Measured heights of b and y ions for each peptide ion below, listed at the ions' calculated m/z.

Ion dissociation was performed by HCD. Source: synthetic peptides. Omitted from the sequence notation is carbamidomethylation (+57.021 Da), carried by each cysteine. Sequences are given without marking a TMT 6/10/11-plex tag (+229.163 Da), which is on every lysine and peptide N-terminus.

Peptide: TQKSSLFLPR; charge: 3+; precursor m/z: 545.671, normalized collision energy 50
175.1190  77 y1
193.1315  3 y3²⁺
272.1717  65 y2
323.2078  2 y5²⁺
331.2179  30 b1
385.2558  13 y3
408.7708  16 b3²⁺
452.2868  28 b4²⁺
459.2765  26 b2
495.8029  100 b5²⁺
532.3242  20 y4
552.3448  18 b6²⁺
625.8791  2 b7²⁺
645.4083  13 y5
732.4403  15 y6
819.4723  18 y7
990.5984  5 b5

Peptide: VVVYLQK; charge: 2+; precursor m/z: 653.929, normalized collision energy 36
329.2386  100 b1
376.2757  45 y1
428.3070  91 b2
489.8129  2 y6²⁺
504.3343  50 y2
527.3754  74 b3
617.4184  50 y3
690.4388  55 b4
780.4817  70 y4
803.5228  28 b5
879.5501  51 y5
931.5814  15 b6
978.6185  60 y6

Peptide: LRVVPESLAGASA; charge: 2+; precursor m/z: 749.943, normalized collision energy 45
177.0870  91 y2
248.1241  2 y3
343.2543  29 b1
462.2974  85 b6²⁺
499.3554  38 b2
505.8134  100 b7²⁺
562.3555  41 b8²⁺
597.8740  18 b9²⁺
598.4238  12 b3
626.3848  8 b10²⁺
697.4922  19 b4
923.5876  32 b6
1010.6196  35 b7
1123.7036  4 b8

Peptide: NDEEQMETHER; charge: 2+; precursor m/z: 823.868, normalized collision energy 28
175.1190  100 y1
304.1616  12 y2
344.2131  26 b1
441.2205  14 y3
459.2401  85 b2
542.2681  64 y4
588.2827  29 b3
671.3107  13 y5
672.2904  20 b9²⁺
717.3253  43 b4
736.8117  29 b10²⁺
802.3512  32 y6
845.3839  24 b5
930.4098  30 y7
976.4243  23 b6
1059.4524  22 y8
1105.4669  52 b7
1188.4950  89 y9
1206.5146  32 b8
1303.5220  29 y10
1343.5735  13 b9
1472.6161  54 b10

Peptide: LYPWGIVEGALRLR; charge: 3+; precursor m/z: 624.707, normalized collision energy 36
175.1190  31 y1
279.1977  2 y4²⁺
288.2030  6 y2
343.2270  32 y6²⁺
343.2543  15 b1
407.7483  6 y7²⁺
444.3041  2 y3
457.2825  16 y8²⁺
506.3176  63 b2
513.8246  6 y9²⁺
542.3353  8 y10²⁺
557.3882  3 y4
603.3704  3 b3
628.4253  3 y5
635.3749  5 y11²⁺
683.9013  47 y12²⁺
685.4468  24 y6
765.4330  32 y13²⁺
789.4497  10 b4
792.9586  18 b12²⁺
814.4894  27 y7
846.4711  100 b5
849.5007  8 b13²⁺
913.5578  21 y8
959.5552  35 b6
1026.6418  3 y9
1058.6237  5 b7
1083.6633  8 y10
1187.6663  8 b8
1269.7427  3 y11
1366.7954  3 y12